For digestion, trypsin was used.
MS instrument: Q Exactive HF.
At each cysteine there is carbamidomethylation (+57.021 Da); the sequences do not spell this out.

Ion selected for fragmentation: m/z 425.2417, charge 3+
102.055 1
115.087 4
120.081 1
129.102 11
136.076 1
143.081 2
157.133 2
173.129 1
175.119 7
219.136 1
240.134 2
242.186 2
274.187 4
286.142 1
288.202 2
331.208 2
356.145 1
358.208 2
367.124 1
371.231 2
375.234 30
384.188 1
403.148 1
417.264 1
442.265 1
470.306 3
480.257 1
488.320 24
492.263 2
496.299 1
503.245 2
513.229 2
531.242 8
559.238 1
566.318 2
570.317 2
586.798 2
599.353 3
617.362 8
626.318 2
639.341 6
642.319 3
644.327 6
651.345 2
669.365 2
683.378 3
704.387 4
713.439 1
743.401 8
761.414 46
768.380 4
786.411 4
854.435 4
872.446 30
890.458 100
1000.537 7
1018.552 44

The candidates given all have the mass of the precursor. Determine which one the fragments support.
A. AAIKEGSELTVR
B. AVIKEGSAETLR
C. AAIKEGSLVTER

Best fit: A
Count the b and y ions that match: 12 for A, 2 for B and 9 for C.

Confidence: 0.99
Interpreted peaks: 890.458 y8 | 761.414 y7 | 1018.552 y9 | 872.446 y8-H2O | 375.234 y3 | 488.320 y4 | 743.401 y7-H2O | 617.362 y5 | 175.119 y1 | 1000.537 b10 | 639.341 b7-H2O | 274.187 y2 | 704.387 y6 | 115.087 a2 | 599.353 y5-H2O | 470.306 y4-H2O | 143.081 b2 | 371.231 IKE internal | 566.318 y10++ | 242.186 IK internal | 358.208 y3-NH3 | 442.265 AIKE internal | 102.055 E immonium | 403.148 EGSE internal